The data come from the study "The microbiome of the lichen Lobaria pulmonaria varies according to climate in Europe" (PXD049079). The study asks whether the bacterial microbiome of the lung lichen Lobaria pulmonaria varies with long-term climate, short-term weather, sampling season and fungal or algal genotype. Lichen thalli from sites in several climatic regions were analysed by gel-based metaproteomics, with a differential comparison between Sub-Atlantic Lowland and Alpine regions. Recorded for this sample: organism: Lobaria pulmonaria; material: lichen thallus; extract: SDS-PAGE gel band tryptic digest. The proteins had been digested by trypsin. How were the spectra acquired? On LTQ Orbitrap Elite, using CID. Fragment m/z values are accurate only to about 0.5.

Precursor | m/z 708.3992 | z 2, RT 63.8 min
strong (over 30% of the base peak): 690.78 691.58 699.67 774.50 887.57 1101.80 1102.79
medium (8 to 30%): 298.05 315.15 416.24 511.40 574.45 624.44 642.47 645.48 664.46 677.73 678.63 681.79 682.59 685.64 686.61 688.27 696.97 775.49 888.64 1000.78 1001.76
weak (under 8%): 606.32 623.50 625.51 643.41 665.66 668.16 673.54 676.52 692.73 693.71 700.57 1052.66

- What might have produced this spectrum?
  WQTLIEANITVK
How sure: near certain, 99%

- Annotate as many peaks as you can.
  699.67 is precursor-H2O++ | 1101.80 is y10+ | 887.57 is y8+ | 774.50 is y7+ | 1102.79 is y10+ isotope | 645.48 is y6+ | 1000.78 is y9+ | 315.15 is b2+ | 775.49 is y7+ isotope | 888.64 is y8+ isotope | 642.47 is b5+ | 298.05 is b2-NH3+ | 416.24 is b3+ | 574.45 is y5+ | 624.44 is b5-H2O+ | 1001.76 is y9+ isotope | 511.40 is b4-H2O+ | 643.41 is b5+ isotope | 1052.66 is b9-NH3+

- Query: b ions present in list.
  b2, b3 and b5.

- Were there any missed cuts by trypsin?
  It has none.

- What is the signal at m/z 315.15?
  It is b2+ at m/z 315.15: the first 2 residues (WQ), charge 1+.